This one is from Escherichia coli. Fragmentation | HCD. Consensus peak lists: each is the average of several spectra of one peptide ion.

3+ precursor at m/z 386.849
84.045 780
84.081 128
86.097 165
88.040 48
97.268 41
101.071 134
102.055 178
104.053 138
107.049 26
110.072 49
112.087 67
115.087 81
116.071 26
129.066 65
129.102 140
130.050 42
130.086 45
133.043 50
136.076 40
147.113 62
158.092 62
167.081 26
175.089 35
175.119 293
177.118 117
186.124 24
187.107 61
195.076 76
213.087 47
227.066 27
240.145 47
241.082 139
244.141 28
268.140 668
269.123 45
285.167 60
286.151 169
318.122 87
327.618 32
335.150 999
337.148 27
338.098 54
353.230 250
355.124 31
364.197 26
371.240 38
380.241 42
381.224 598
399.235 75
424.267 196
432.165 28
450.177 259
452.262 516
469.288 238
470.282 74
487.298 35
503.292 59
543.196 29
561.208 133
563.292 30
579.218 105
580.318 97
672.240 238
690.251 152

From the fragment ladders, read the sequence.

Charge 3+ and m/z 386.849 put the neutral mass of the precursor at 1157.525 Da.

Start at 19.018 (water plus a proton) and follow the y series from the C-terminus:
y1 175.119: +156.101 = R
y(n) 335.150: +160.031 = a gap that fits C + G (order open)
y(n) 450.177: +115.027 = D
y(n) 579.218: +129.041 = E
MH+ - last y ion: 579.31 = a gap of unknown composition

Start at 1.007 (a proton) and follow the b series from the N-terminus:
b(n) 268.140: +267.133 = a gap of unknown composition
b(n) 381.224: +113.084 = L/I
b(n) 452.262: +71.038 = A
b(n) 580.318: +128.056 = Q

Putting the steps together: [267.133]LAQED[160.031]R. This is not a full sequence. Mass does not tell L from I, so L stands for either.

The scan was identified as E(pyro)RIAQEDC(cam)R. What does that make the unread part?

E(pyro)R weighs 267.133, for the gap of 267.133.
C(cam) weighs 160.031, for the gap of 160.031.
Whole peptide: calculated 1157.525 Da, measured 1157.525.

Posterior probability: 99%
Annotation: a1+ = 84.045 | imm. L/I = 86.097 | imm. D = 88.040 | imm. Q = 101.071 | imm. E = 102.055 | imm. R-NH3 = 112.087 | imm. C(cam) = 133.043 | y1-NH3+ = 158.092 | y1+ = 175.119 | a2+ = 240.145 | b2+ = 268.140 | y2-NH3+ = 318.122 | y2+ = 335.150 | a3+ = 353.230 | b3-NH3+ = 364.197 | b3+ = 381.224 | a4+ = 424.267 | y3-H2O+ = 432.165 | y3+ = 450.177 | b4+ = 452.262 | int. RIAQ = 469.288 | y4-H2O+ = 561.208 | b5-NH3+ = 563.292 | y4+ = 579.218 | b5+ = 580.318 | y5-NH3+ = 690.251